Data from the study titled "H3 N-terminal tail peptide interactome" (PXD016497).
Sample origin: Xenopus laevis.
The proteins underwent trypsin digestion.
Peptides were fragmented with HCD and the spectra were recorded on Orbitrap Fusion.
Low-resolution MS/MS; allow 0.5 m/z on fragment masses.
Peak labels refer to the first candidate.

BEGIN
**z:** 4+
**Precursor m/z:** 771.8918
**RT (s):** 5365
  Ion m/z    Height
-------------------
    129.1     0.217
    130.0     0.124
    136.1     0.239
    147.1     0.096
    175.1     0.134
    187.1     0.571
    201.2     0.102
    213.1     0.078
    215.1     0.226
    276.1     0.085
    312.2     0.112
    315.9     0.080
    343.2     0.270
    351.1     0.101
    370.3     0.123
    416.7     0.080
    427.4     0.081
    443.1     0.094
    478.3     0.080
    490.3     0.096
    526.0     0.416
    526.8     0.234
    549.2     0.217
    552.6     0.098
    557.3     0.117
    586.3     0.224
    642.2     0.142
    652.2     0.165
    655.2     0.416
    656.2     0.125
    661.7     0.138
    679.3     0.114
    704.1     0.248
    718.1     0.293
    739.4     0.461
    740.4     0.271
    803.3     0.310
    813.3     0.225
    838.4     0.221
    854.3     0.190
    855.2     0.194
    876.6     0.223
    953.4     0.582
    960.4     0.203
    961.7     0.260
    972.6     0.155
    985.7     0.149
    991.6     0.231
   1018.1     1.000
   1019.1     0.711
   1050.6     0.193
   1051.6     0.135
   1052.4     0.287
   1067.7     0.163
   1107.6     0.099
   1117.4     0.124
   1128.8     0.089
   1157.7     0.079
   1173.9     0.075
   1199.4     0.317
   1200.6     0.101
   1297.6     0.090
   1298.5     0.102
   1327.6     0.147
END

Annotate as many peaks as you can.
imm. Y 136.1, y1 147.1, y2-H2O 276.1, y3 351.1, y6²⁺ 370.3, y9²⁺ 526.0, y5 642.2, b12²⁺ 718.1, y6 739.4, y6 isotope 740.4, b14²⁺ 803.3, y7 854.3, y8 953.4, b16²⁺ 960.4, b17²⁺ 1018.1, y9 1050.6, y9 isotope 1051.6, b20²⁺ 1173.9, b11 1297.6

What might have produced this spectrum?
IGLAEEIRHMFHVAWEDPVDPYKGFK, secure

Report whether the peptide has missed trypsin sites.
2 altogether: after R8 and K23.

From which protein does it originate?
acetyl-CoA carboxylase (acaca.L, A0A8J1M974), residues 1725 to 1750 (shared; other genes: 1).